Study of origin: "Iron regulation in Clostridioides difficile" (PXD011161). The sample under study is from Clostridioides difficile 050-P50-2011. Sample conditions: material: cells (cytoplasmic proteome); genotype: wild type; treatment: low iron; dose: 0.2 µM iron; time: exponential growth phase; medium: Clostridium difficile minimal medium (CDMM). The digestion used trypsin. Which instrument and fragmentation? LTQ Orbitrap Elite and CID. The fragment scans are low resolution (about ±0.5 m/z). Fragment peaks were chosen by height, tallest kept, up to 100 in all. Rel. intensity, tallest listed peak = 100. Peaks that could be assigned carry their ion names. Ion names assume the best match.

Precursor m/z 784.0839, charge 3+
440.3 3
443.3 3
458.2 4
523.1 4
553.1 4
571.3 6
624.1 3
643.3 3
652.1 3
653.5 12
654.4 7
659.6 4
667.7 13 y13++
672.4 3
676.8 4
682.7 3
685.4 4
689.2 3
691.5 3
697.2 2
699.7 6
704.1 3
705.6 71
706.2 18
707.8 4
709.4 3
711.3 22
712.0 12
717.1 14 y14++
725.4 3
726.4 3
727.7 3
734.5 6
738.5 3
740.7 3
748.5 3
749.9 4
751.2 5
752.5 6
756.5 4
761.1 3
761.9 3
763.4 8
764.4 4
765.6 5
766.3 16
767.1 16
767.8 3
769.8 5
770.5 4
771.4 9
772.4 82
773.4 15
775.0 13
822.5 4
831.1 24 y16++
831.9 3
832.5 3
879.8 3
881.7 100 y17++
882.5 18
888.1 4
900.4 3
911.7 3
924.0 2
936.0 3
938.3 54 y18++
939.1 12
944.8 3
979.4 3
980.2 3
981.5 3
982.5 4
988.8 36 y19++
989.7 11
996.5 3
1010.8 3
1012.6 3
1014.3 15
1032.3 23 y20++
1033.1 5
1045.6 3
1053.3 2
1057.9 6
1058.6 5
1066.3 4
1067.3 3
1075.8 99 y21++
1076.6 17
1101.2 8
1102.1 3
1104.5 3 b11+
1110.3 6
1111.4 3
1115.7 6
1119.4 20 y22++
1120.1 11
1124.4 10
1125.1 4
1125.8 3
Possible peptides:
- LSSSTITDIVSNTSIEVSKGPSK | 0.99
Modifications: none | Calculated monoisotopic mass: 2349.2275 Da | Intensity explained: 37% | Measured neutral mass: 2349.230 Da | Order not shown by the fragments: D8-I9, N12-K23